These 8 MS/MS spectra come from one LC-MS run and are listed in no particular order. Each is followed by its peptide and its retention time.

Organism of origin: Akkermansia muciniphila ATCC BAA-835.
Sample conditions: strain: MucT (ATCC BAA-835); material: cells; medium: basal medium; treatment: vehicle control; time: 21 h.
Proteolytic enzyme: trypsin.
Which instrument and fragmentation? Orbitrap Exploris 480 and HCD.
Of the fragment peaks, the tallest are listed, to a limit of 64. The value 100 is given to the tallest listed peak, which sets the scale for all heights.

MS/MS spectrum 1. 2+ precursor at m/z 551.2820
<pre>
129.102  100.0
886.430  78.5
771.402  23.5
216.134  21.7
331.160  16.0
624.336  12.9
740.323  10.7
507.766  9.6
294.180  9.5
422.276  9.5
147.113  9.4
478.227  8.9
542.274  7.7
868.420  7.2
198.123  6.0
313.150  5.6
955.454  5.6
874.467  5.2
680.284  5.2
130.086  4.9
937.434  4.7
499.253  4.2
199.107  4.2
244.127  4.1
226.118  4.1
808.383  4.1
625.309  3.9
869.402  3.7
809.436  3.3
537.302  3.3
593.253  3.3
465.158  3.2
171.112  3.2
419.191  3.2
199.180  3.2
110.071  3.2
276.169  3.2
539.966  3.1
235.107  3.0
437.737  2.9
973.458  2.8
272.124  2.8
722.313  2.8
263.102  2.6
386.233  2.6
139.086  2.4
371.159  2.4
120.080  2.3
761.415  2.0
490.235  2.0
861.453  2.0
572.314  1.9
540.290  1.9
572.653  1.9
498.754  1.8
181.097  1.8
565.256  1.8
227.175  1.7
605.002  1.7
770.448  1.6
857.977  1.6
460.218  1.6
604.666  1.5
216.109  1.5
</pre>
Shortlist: {"SKDFSDKFK": 0.99}
Explained peaks:
<pre>
129.102  100.0 [y1-18]
886.430  78.5 [y7]
771.402  23.5 [y6]
216.134  21.7 [b2]
331.160  16.0 [b3]
624.336  12.9 [y5]
740.323  10.7 [n/a]
507.766  9.6 [y8^2]
294.180  9.5 [y2]
422.276  9.5 [y3]
147.113  9.4 [y1]
478.227  8.9 [b4]
542.274  7.7 [parent-18^2]
868.420  7.2 [y7-18]
198.123  6.0 [b2-18]
313.150  5.6 [b3-18]
955.454  5.6 [b8]
874.467  5.2 [n/a]
680.284  5.2 [b6]
130.086  4.9 [y1-17]
937.434  4.7 [b8-18]
499.253  4.2 [y8-17^2]
199.107  4.2 [b2-17]
244.127  4.1 [int KD]
226.118  4.1 [n/a]
808.383  4.1 [b7]
625.309  3.9 [n/a]
869.402  3.7 [y7-17]
809.436  3.3 [n/a]
537.302  3.3 [y4]
593.253  3.3 [n/a]
465.158  3.2 [int DFSD]
171.112  3.2 [n/a]
419.191  3.2 [n/a]
199.180  3.2 [n/a]
110.071  3.2 [n/a]
276.169  3.2 [y2-18]
539.966  3.1 [n/a]
235.107  3.0 [int FS]
437.737  2.9 [n/a]
973.458  2.8 [n/a]
272.124  2.8 [n/a]
722.313  2.8 [n/a]
263.102  2.6 [int DF]
386.233  2.6 [n/a]
139.086  2.4 [n/a]
371.159  2.4 [n/a]
120.080  2.3 [imm(F)]
761.415  2.0 [n/a]
490.235  2.0 [n/a]
861.453  2.0 [n/a]
572.314  1.9 [n/a]
540.290  1.9 [n/a]
572.653  1.9 [n/a]
498.754  1.8 [n/a]
181.097  1.8 [n/a]
565.256  1.8 [b5]
227.175  1.7 [n/a]
605.002  1.7 [n/a]
770.448  1.6 [n/a]
857.977  1.6 [n/a]
460.218  1.6 [b4-18]
604.666  1.5 [n/a]
216.109  1.5 [n/a]
</pre>
RT (min): 11.0

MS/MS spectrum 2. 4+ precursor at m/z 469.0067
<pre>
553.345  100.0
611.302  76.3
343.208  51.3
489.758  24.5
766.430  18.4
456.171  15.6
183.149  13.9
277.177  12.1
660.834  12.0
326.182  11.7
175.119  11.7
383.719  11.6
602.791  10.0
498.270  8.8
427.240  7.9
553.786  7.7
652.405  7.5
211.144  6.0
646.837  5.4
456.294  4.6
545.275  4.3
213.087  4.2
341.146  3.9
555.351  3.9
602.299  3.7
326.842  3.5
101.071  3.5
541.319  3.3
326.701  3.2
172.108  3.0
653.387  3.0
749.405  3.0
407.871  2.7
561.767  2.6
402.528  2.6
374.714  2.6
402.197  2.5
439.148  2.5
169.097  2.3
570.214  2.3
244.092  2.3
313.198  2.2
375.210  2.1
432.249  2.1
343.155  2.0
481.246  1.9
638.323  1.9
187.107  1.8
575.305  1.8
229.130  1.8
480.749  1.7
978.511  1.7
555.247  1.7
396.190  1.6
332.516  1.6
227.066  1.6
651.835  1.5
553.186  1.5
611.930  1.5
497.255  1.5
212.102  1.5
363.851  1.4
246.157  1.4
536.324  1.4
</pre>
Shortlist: {"VGRNPKNPDQDVPIPAR": 0.99}
Explained peaks:
<pre>
553.345  100.0 [y5]
611.302  76.3 [b11^2]
343.208  51.3 [y3]
489.758  24.5 [b9^2]
766.430  18.4 [b7]
456.171  15.6 [int PDQD]
183.149  13.9 [int PI-28]
277.177  12.1 [y5^2]
660.834  12.0 [b12^2]
326.182  11.7 [y3-17]
175.119  11.7 [y1]
383.719  11.6 [b7^2]
602.791  10.0 [b11-17^2]
498.270  8.8 [n/a]
427.240  7.9 [b4]
553.786  7.7 [b10^2]
652.405  7.5 [y6]
211.144  6.0 [int PI]
646.837  5.4 [n/a]
456.294  4.6 [y4]
545.275  4.3 [b10-17^2]
213.087  4.2 [int PD]
341.146  3.9 [int PDQ]
555.351  3.9 [n/a]
602.299  3.7 [b11-18^2]
326.842  3.5 [b9^3]
101.071  3.5 [imm(Q)]
541.319  3.3 [n/a]
326.701  3.2 [b6^2]
172.108  3.0 [y3^2]
653.387  3.0 [n/a]
749.405  3.0 [b7-17]
407.871  2.7 [b11^3]
561.767  2.6 [n/a]
402.528  2.6 [n/a]
374.714  2.6 [b7-18^2]
402.197  2.5 [n/a]
439.148  2.5 [n/a]
169.097  2.3 [int PA]
570.214  2.3 [n/a]
244.092  2.3 [int DQ]
313.198  2.2 [b3]
375.210  2.1 [b7-17^2]
432.249  2.1 [b8^2]
343.155  2.0 [n/a]
481.246  1.9 [b9-17^2]
638.323  1.9 [n/a]
187.107  1.8 [n/a]
575.305  1.8 [n/a]
229.130  1.8 [y2-17]
480.749  1.7 [b9-18^2]
978.511  1.7 [b9]
555.247  1.7 [n/a]
396.190  1.6 [n/a]
332.516  1.6 [n/a]
227.066  1.6 [n/a]
651.835  1.5 [b12-18^2]
553.186  1.5 [n/a]
611.930  1.5 [n/a]
497.255  1.5 [y9-17^2]
212.102  1.5 [int NP]
363.851  1.4 [n/a]
246.157  1.4 [y2]
536.324  1.4 [y5-17]
</pre>
RT (min): 13.8

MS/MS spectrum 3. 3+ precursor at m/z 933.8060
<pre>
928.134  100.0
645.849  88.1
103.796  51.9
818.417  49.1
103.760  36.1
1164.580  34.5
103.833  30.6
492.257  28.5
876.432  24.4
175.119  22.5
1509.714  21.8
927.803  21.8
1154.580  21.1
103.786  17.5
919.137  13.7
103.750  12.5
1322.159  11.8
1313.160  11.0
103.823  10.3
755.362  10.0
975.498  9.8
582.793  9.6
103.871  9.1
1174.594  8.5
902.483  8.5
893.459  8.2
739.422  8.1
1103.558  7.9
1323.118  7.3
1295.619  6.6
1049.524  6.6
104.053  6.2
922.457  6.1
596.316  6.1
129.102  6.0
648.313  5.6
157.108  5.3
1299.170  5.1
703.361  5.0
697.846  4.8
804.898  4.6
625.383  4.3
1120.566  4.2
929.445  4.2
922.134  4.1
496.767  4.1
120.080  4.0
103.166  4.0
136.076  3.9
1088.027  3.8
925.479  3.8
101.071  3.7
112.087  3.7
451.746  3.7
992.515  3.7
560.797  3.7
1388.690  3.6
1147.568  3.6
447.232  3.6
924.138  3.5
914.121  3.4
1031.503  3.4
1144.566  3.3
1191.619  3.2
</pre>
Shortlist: {"RLQNLNYFDMVDVAQVGSTRPGYR": 0.99}
Explained peaks:
<pre>
928.134  100.0 [parent-17^3]
645.849  88.1 [y12^2]
103.796  51.9 [n/a]
818.417  49.1 [y15^2]
103.760  36.1 [n/a]
1164.580  34.5 [b9]
103.833  30.6 [n/a]
492.257  28.5 [y4]
876.432  24.4 [y8-17]
175.119  22.5 [y1]
1509.714  21.8 [b12]
927.803  21.8 [parent-18^3]
1154.580  21.1 [b20^2]
103.786  17.5 [n/a]
919.137  13.7 [n/a]
103.750  12.5 [n/a]
1322.159  11.8 [y23^2]
1313.160  11.0 [b23^2]
103.823  10.3 [n/a]
755.362  10.0 [b12^2]
975.498  9.8 [y9-17]
582.793  9.6 [b9^2]
103.871  9.1 [n/a]
1174.594  8.5 [y11-17]
902.483  8.5 [b7]
893.459  8.2 [y8]
739.422  8.1 [b6]
1103.558  7.9 [y10-17]
1323.118  7.3 [n/a]
1295.619  6.6 [b10]
1049.524  6.6 [n/a]
104.053  6.2 [imm(M)]
922.457  6.1 [n/a]
596.316  6.1 [y11^2]
129.102  6.0 [n/a]
648.313  5.6 [b10^2]
157.108  5.3 [y1-18]
1299.170  5.1 [n/a]
703.361  5.0 [y13^2]
697.846  4.8 [b11^2]
804.898  4.6 [b13^2]
625.383  4.3 [b5]
1120.566  4.2 [n/a]
929.445  4.2 [n/a]
922.134  4.1 [n/a]
496.767  4.1 [y9^2]
120.080  4.0 [imm(F)]
103.166  4.0 [n/a]
136.076  3.9 [imm(Y)]
1088.027  3.8 [y19^2]
925.479  3.8 [n/a]
101.071  3.7 [imm(Q)]
112.087  3.7 [imm(R-17)]
451.746  3.7 [b7^2]
992.515  3.7 [n/a]
560.797  3.7 [y10^2]
1388.690  3.6 [y13-17]
1147.568  3.6 [n/a]
447.232  3.6 [y8^2]
924.138  3.5 [n/a]
914.121  3.4 [n/a]
1031.503  3.4 [n/a]
1144.566  3.3 [y20^2]
1191.619  3.2 [y11]
</pre>
RT (min): 33.7

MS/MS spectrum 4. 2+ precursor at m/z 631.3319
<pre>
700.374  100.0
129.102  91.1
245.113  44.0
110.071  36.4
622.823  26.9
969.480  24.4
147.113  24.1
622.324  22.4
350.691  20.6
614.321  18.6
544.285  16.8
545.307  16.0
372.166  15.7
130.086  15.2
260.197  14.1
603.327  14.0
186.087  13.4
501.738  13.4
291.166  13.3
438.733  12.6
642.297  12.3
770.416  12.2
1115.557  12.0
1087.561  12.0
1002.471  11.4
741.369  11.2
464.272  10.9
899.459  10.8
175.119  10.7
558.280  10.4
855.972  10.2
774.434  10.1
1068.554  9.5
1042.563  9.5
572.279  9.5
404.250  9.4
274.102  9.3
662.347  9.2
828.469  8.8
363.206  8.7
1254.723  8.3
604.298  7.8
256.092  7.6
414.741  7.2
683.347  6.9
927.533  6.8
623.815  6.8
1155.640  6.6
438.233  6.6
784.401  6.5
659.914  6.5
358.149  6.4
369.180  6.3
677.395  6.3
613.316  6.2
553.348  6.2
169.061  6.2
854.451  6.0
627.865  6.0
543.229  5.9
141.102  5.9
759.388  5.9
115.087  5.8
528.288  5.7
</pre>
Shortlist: {"GDRAKLEECLK": 0.99}
Explained peaks:
<pre>
700.374  100.0 [n/a]
129.102  91.1 [y1-18]
245.113  44.0 [n/a]
110.071  36.4 [n/a]
622.823  26.9 [parent-17^2]
969.480  24.4 [n/a]
147.113  24.1 [y1]
622.324  22.4 [parent-18^2]
350.691  20.6 [n/a]
614.321  18.6 [n/a]
544.285  16.8 [n/a]
545.307  16.0 [y9^2]
372.166  15.7 [n/a]
130.086  15.2 [y1-17]
260.197  14.1 [y2]
603.327  14.0 [n/a]
186.087  13.4 [n/a]
501.738  13.4 [b9^2]
291.166  13.3 [n/a]
438.733  12.6 [n/a]
642.297  12.3 [n/a]
770.416  12.2 [b7]
1115.557  12.0 [b10]
1087.561  12.0 [a10]
1002.471  11.4 [b9]
741.369  11.2 [n/a]
464.272  10.9 [n/a]
899.459  10.8 [b8]
175.119  10.7 [n/a]
558.280  10.4 [b10^2]
855.972  10.2 [n/a]
774.434  10.1 [n/a]
1068.554  9.5 [n/a]
1042.563  9.5 [n/a]
572.279  9.5 [n/a]
404.250  9.4 [n/a]
274.102  9.3 [n/a]
662.347  9.2 [n/a]
828.469  8.8 [n/a]
363.206  8.7 [y3]
1254.723  8.3 [n/a]
604.298  7.8 [n/a]
256.092  7.6 [n/a]
414.741  7.2 [n/a]
683.347  6.9 [n/a]
927.533  6.8 [n/a]
623.815  6.8 [n/a]
1155.640  6.6 [n/a]
438.233  6.6 [n/a]
784.401  6.5 [n/a]
659.914  6.5 [n/a]
358.149  6.4 [n/a]
369.180  6.3 [n/a]
677.395  6.3 [n/a]
613.316  6.2 [n/a]
553.348  6.2 [n/a]
169.061  6.2 [n/a]
854.451  6.0 [n/a]
627.865  6.0 [n/a]
543.229  5.9 [n/a]
141.102  5.9 [n/a]
759.388  5.9 [n/a]
115.087  5.8 [n/a]
528.288  5.7 [b5]
</pre>
RT (min): 13.9

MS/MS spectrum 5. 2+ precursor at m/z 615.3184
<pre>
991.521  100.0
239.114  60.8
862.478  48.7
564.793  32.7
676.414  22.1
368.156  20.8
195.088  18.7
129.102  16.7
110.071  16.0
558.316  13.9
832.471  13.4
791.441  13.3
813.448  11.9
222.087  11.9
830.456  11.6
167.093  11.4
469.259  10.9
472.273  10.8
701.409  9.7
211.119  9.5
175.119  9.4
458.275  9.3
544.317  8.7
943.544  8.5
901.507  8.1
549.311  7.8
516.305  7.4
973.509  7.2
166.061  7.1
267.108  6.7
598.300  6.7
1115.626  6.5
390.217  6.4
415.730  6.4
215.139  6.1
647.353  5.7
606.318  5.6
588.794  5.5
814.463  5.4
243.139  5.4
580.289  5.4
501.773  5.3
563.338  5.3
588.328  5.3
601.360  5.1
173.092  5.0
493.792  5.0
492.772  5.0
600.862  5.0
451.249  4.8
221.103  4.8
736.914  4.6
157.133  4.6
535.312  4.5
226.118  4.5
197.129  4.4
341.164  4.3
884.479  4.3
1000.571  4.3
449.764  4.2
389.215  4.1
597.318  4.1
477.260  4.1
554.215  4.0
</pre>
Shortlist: {"THEADLQLFR": 0.99}
Explained peaks:
<pre>
991.521  100.0 [y8]
239.114  60.8 [b2]
862.478  48.7 [y7]
564.793  32.7 [y9^2]
676.414  22.1 [y5]
368.156  20.8 [b3]
195.088  18.7 [n/a]
129.102  16.7 [n/a]
110.071  16.0 [imm(H)]
558.316  13.9 [n/a]
832.471  13.4 [n/a]
791.441  13.3 [y6]
813.448  11.9 [n/a]
222.087  11.9 [n/a]
830.456  11.6 [n/a]
167.093  11.4 [n/a]
469.259  10.9 [n/a]
472.273  10.8 [n/a]
701.409  9.7 [n/a]
211.119  9.5 [a2]
175.119  9.4 [y1]
458.275  9.3 [n/a]
544.317  8.7 [n/a]
943.544  8.5 [n/a]
901.507  8.1 [n/a]
549.311  7.8 [n/a]
516.305  7.4 [n/a]
973.509  7.2 [y8-18]
166.061  7.1 [n/a]
267.108  6.7 [int HE]
598.300  6.7 [n/a]
1115.626  6.5 [n/a]
390.217  6.4 [n/a]
415.730  6.4 [n/a]
215.139  6.1 [n/a]
647.353  5.7 [n/a]
606.318  5.6 [parent-18^2]
588.794  5.5 [n/a]
814.463  5.4 [n/a]
243.139  5.4 [n/a]
580.289  5.4 [n/a]
501.773  5.3 [n/a]
563.338  5.3 [n/a]
588.328  5.3 [n/a]
601.360  5.1 [n/a]
173.092  5.0 [n/a]
493.792  5.0 [n/a]
492.772  5.0 [n/a]
600.862  5.0 [n/a]
451.249  4.8 [n/a]
221.103  4.8 [b2-18]
736.914  4.6 [n/a]
157.133  4.6 [n/a]
535.312  4.5 [n/a]
226.118  4.5 [n/a]
197.129  4.4 [n/a]
341.164  4.3 [n/a]
884.479  4.3 [n/a]
1000.571  4.3 [n/a]
449.764  4.2 [n/a]
389.215  4.1 [int QLF]
597.318  4.1 [n/a]
477.260  4.1 [n/a]
554.215  4.0 [b5]
</pre>
RT (min): 24.5

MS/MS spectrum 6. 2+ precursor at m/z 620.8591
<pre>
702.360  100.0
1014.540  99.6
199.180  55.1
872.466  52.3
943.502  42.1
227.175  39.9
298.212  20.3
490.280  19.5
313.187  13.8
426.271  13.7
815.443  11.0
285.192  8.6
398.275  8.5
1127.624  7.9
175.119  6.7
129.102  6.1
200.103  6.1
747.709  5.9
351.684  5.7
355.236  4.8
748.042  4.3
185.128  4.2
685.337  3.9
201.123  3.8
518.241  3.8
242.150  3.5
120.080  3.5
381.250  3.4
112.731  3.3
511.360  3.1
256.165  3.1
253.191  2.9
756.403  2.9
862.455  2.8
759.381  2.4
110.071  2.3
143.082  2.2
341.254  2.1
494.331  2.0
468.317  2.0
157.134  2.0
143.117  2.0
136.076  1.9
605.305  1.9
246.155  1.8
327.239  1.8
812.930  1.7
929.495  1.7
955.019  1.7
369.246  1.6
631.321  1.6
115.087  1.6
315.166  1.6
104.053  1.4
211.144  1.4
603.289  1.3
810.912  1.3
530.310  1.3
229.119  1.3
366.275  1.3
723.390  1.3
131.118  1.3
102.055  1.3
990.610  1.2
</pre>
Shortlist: {"ILAAGLPDMLAR": 0.99}
Explained peaks:
<pre>
702.360  100.0 [y6]
1014.540  99.6 [y10]
199.180  55.1 [a2]
872.466  52.3 [y8]
943.502  42.1 [y9]
227.175  39.9 [b2]
298.212  20.3 [b3]
490.280  19.5 [y4]
313.187  13.8 [int LAAG]
426.271  13.7 [b5]
815.443  11.0 [y7]
285.192  8.6 [n/a]
398.275  8.5 [a5]
1127.624  7.9 [y11]
175.119  6.7 [y1]
129.102  6.1 [n/a]
200.103  6.1 [int AAG]
747.709  5.9 [n/a]
351.684  5.7 [y6^2]
355.236  4.8 [n/a]
748.042  4.3 [n/a]
185.128  4.2 [int LA]
685.337  3.9 [y6-17]
201.123  3.8 [n/a]
518.241  3.8 [n/a]
242.150  3.5 [int AGL]
120.080  3.5 [n/a]
381.250  3.4 [n/a]
112.731  3.3 [n/a]
511.360  3.1 [n/a]
256.165  3.1 [int LAA]
253.191  2.9 [n/a]
756.403  2.9 [n/a]
862.455  2.8 [n/a]
759.381  2.4 [n/a]
110.071  2.3 [n/a]
143.082  2.2 [int AA]
341.254  2.1 [a4]
494.331  2.0 [n/a]
468.317  2.0 [n/a]
157.134  2.0 [int LA-28]
143.117  2.0 [n/a]
136.076  1.9 [n/a]
605.305  1.9 [y5]
246.155  1.8 [y2]
327.239  1.8 [n/a]
812.930  1.7 [n/a]
929.495  1.7 [n/a]
955.019  1.7 [n/a]
369.246  1.6 [b4]
631.321  1.6 [n/a]
115.087  1.6 [int AA-28]
315.166  1.6 [n/a]
104.053  1.4 [imm(M)]
211.144  1.4 [int LP]
603.289  1.3 [n/a]
810.912  1.3 [n/a]
530.310  1.3 [n/a]
229.119  1.3 [n/a]
366.275  1.3 [n/a]
723.390  1.3 [n/a]
131.118  1.3 [n/a]
102.055  1.3 [n/a]
990.610  1.2 [n/a]
</pre>
Further peaks fit a co-eluting peptide: TLKHGLGLLGIQLPDRM [z=3] - 518.241 y4; 631.321 y5; 759.381 y6; 990.610 b10
RT (min): 35.3

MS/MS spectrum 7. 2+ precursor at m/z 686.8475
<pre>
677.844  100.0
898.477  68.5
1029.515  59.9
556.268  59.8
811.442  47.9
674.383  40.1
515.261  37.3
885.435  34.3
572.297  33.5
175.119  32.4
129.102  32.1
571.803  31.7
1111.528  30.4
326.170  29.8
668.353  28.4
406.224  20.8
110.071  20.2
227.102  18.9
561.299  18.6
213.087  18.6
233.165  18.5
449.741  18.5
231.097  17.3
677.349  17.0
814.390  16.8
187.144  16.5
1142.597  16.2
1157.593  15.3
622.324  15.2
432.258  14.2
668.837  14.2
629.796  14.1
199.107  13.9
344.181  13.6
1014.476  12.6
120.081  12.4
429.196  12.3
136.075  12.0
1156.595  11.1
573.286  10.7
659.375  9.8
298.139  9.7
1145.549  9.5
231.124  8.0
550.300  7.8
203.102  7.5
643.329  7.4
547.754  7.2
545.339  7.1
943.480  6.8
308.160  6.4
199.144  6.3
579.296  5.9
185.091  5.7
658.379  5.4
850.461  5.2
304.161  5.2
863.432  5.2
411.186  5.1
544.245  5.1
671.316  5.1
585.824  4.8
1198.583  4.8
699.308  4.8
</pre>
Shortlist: {"ETIMSHLEKER": 0.99}
Explained peaks:
<pre>
677.844  100.0 [parent-18^2]
898.477  68.5 [y7]
1029.515  59.9 [y8]
556.268  59.8 [n/a]
811.442  47.9 [y6]
674.383  40.1 [y5]
515.261  37.3 [y8^2]
885.435  34.3 [n/a]
572.297  33.5 [n/a]
175.119  32.4 [y1]
129.102  32.1 [n/a]
571.803  31.7 [y9^2]
1111.528  30.4 [n/a]
326.170  29.8 [b3-18]
668.353  28.4 [n/a]
406.224  20.8 [y6^2]
110.071  20.2 [imm(H)]
227.102  18.9 [n/a]
561.299  18.6 [y4]
213.087  18.6 [b2-18]
233.165  18.5 [n/a]
449.741  18.5 [y7^2]
231.097  17.3 [b2]
677.349  17.0 [n/a]
814.390  16.8 [n/a]
187.144  16.5 [n/a]
1142.597  16.2 [y9]
1157.593  15.3 [n/a]
622.324  15.2 [y10^2]
432.258  14.2 [y3]
668.837  14.2 [n/a]
629.796  14.1 [n/a]
199.107  13.9 [n/a]
344.181  13.6 [b3]
1014.476  12.6 [n/a]
120.081  12.4 [n/a]
429.196  12.3 [n/a]
136.075  12.0 [n/a]
1156.595  11.1 [n/a]
573.286  10.7 [n/a]
659.375  9.8 [n/a]
298.139  9.7 [n/a]
1145.549  9.5 [n/a]
231.124  8.0 [n/a]
550.300  7.8 [n/a]
203.102  7.5 [a2]
643.329  7.4 [n/a]
547.754  7.2 [n/a]
545.339  7.1 [n/a]
943.480  6.8 [n/a]
308.160  6.4 [n/a]
199.144  6.3 [n/a]
579.296  5.9 [n/a]
185.091  5.7 [n/a]
658.379  5.4 [n/a]
850.461  5.2 [n/a]
304.161  5.2 [y2]
863.432  5.2 [n/a]
411.186  5.1 [n/a]
544.245  5.1 [b5-18]
671.316  5.1 [a6]
585.824  4.8 [n/a]
1198.583  4.8 [b10]
699.308  4.8 [b6]
</pre>
RT (min): 18.8

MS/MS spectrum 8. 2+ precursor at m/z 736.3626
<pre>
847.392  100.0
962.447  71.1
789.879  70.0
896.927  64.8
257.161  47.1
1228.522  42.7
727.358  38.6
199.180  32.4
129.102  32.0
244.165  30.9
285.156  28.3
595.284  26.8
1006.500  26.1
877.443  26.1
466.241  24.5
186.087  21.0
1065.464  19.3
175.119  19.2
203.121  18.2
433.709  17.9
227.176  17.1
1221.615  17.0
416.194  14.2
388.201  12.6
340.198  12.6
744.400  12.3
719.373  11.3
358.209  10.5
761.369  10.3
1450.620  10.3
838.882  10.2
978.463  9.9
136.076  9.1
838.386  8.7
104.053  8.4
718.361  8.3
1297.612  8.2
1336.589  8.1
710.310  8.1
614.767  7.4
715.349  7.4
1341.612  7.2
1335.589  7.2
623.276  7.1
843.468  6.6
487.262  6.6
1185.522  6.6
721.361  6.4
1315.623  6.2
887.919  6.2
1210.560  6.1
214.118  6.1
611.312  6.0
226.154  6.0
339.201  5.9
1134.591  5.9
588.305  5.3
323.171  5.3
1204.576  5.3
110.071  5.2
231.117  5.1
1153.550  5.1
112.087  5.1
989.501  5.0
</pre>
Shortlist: {"IIYSERDEFGSR": 0.99}
Explained peaks:
<pre>
847.392  100.0 [n/a]
962.447  71.1 [n/a]
789.879  70.0 [n/a]
896.927  64.8 [n/a]
257.161  47.1 [n/a]
1228.522  42.7 [y10-17]
727.358  38.6 [parent-18^2]
199.180  32.4 [a2]
129.102  32.0 [n/a]
244.165  30.9 [n/a]
285.156  28.3 [n/a]
595.284  26.8 [y5]
1006.500  26.1 [n/a]
877.443  26.1 [b7]
466.241  24.5 [y4]
186.087  21.0 [n/a]
1065.464  19.3 [y9-17]
175.119  19.2 [y1]
203.121  18.2 [n/a]
433.709  17.9 [y7^2]
227.176  17.1 [b2]
1221.615  17.0 [n/a]
416.194  14.2 [n/a]
388.201  12.6 [n/a]
340.198  12.6 [n/a]
744.400  12.3 [b6-18]
719.373  11.3 [n/a]
358.209  10.5 [n/a]
761.369  10.3 [n/a]
1450.620  10.3 [n/a]
838.882  10.2 [n/a]
978.463  9.9 [n/a]
136.076  9.1 [imm(Y)]
838.386  8.7 [n/a]
104.053  8.4 [n/a]
718.361  8.3 [n/a]
1297.612  8.2 [b11]
1336.589  8.1 [n/a]
710.310  8.1 [y6]
614.767  7.4 [y10-17^2]
715.349  7.4 [n/a]
1341.612  7.2 [y11-17]
1335.589  7.2 [n/a]
623.276  7.1 [y10^2]
843.468  6.6 [n/a]
487.262  6.6 [n/a]
1185.522  6.6 [n/a]
721.361  6.4 [n/a]
1315.623  6.2 [n/a]
887.919  6.2 [n/a]
1210.560  6.1 [n/a]
214.118  6.1 [n/a]
611.312  6.0 [n/a]
226.154  6.0 [n/a]
339.201  5.9 [n/a]
1134.591  5.9 [n/a]
588.305  5.3 [b5-18]
323.171  5.3 [n/a]
1204.576  5.3 [n/a]
110.071  5.2 [n/a]
231.117  5.1 [n/a]
1153.550  5.1 [b9]
112.087  5.1 [imm(R-17)]
989.501  5.0 [n/a]
</pre>
RT (min): 18.5